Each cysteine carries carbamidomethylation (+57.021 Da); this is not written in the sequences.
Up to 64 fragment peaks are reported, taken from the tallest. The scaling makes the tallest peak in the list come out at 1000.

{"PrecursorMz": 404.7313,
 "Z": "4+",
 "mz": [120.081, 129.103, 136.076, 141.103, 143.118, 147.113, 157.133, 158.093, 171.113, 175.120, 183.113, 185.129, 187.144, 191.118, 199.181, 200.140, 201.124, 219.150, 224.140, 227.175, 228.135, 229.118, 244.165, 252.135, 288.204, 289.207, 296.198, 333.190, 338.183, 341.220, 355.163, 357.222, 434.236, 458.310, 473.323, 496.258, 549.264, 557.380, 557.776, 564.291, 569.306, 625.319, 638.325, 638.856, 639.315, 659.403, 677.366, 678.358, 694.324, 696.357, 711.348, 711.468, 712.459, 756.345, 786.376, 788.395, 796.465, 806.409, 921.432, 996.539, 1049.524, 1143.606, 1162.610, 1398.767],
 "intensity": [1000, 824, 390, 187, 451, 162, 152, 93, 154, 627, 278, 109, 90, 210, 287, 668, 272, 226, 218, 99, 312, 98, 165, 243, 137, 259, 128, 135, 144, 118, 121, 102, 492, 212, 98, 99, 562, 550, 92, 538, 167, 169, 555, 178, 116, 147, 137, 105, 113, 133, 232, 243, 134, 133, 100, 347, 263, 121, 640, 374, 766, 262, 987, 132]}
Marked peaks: y10 (1162.610), y9 (1049.524), a2 (200.140), y8 (921.432), y1 (175.120), y5 (549.264), y4 (434.236), y7-H2O (788.395), b2 (228.135), y6 (677.366), y3 (333.190), y7 (806.409), b3 (341.220), y1-NH3 (158.093)
Assignment: INLILKDEKDTSAR (secure)
Precursor mass error: +1.2 ppm; Cleavages seen: 11 of 13; Protein match: Nucleoid occlusion factor SlmA (slmA, A0A4Q4AA37); Taxon: Enterobacter cloacae; Observed mass: 1614.896 Da

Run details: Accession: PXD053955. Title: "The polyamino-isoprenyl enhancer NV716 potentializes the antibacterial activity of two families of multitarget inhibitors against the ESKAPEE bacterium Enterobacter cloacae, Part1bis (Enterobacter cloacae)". Organism of origin: Enterobacter cloacae. The study tests whether the membrane-permeabilizing enhancer NV716 lets oxadiazolone (OX) and cyclipostin/cyclophostin (CyC) inhibitors act on Enterobacter cloacae. It identifies their protein targets by click-chemistry activity-based protein profiling. Cultures were treated with alkyne probes iBPyneOX or CyC32yne plus NV716, or DMSO plus NV716 as the control. Biotin-clicked proteins were enriched on streptavidin and compared by label-free quantification. Recorded for this sample: strain: ATCC 23355; material: cell lysate; extract: streptavidin enrichment of click-labelled proteins. Proteolytic enzyme: trypsin. Acquired on Q Exactive Plus. Multiply charged fragments may be listed at their singly charged m/z, since the data were charge-deconvoluted.